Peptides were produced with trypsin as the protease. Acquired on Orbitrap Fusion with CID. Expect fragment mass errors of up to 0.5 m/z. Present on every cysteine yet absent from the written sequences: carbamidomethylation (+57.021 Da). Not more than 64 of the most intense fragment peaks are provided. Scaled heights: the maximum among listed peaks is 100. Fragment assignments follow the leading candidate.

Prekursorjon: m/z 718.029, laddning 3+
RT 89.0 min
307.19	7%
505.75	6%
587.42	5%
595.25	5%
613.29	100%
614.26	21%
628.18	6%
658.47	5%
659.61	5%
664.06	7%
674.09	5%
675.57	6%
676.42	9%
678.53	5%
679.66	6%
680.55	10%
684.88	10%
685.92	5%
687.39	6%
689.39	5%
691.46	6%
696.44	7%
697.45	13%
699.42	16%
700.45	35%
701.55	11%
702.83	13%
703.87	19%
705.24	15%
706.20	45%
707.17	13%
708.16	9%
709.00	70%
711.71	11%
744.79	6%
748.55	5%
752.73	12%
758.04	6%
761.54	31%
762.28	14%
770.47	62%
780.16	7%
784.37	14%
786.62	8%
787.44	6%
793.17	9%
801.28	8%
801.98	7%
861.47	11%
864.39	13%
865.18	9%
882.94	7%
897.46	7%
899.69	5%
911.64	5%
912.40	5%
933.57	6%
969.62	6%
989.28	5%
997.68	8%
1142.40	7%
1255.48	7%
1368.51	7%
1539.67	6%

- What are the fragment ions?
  {"y6^2": 307.19, "y9^2": 505.75, "y10^2": 587.42, "y6-H2O": 595.25, "y6": 613.29, "y6 isotope": 614.26, "y11^2": 680.55, "y12^2": 744.79, "b12-H2O^2": 761.54, "b12^2": 770.47, "b7 or y13-NH3^2": 793.17, "y13^2": 801.28, "y14^2": 882.94, "y8": 897.46, "b15^2": 911.64, "y15^2": 933.57, "b9": 1142.40, "b10": 1255.48, "b12": 1539.67}

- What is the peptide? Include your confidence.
  DGNTYLEWYLQRPGQSPK
Match probability: 90%